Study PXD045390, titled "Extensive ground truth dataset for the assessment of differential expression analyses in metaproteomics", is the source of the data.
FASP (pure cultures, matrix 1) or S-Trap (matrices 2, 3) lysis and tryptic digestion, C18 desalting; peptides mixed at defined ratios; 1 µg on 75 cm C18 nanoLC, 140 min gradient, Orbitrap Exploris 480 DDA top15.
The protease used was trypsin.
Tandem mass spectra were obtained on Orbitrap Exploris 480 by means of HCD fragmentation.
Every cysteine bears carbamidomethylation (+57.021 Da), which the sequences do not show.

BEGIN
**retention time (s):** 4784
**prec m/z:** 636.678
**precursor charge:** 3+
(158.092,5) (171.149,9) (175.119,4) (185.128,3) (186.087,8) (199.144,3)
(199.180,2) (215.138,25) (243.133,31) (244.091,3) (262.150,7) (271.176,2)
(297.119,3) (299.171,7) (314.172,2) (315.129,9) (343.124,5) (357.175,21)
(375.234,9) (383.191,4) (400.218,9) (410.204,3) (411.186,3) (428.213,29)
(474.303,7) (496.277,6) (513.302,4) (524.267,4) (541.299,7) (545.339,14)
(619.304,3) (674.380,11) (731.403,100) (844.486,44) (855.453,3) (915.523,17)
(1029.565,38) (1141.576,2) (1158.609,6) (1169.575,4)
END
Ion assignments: -
Peptide: none found